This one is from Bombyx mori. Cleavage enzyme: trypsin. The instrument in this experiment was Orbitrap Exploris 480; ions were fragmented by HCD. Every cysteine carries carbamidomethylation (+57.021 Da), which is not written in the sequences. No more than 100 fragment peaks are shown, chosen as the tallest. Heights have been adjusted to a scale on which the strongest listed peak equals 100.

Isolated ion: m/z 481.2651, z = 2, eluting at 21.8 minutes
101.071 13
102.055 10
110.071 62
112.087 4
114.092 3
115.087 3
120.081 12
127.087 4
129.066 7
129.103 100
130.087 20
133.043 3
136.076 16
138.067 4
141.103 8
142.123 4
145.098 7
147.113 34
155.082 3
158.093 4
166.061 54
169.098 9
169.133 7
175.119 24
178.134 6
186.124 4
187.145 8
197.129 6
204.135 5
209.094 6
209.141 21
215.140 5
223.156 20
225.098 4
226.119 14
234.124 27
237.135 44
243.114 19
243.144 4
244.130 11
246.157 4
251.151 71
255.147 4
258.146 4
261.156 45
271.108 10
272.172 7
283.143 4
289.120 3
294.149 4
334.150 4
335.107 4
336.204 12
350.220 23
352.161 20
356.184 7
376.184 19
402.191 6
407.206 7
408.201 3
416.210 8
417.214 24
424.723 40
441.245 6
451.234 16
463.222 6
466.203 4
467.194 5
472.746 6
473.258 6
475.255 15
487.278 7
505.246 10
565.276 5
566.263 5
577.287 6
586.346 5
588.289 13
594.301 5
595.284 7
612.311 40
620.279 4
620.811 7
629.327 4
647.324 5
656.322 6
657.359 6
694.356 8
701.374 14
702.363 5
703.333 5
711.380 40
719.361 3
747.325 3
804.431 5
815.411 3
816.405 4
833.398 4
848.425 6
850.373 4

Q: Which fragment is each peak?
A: 110.07 (imm H), 129.10 (y1-H2O), 130.09 (y1-NH3), 147.11 (y1), 209.14 (int HV-CO), 223.16 (a2), 237.14 (int HV), 243.14 (y2-H2O), 244.13 (y2-NH3), 251.15 (b2), 261.16 (y2), 336.20 (int VHV), 350.22 (b3), 352.16 (int HVD), 376.18 (y3), 416.21 (y7-NH3^2+), 424.72 (y7^2+), 451.23 (int VHVD), 466.20 (int HVDN), 475.26 (y4), 487.28 (b4), 586.35 (b5), 594.30 (y5-H2O), 595.28 (y5-NH3), 612.31 (y5), 694.36 (y6-NH3), 701.37 (b6), 711.38 (y6), 815.41 (b7)

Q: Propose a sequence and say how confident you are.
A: IHVHVDNK
Certainty: near certain, 99%

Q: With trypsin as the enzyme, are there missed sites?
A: No.

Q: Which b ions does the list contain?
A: b2, b3, b4, b5, b6 and b7.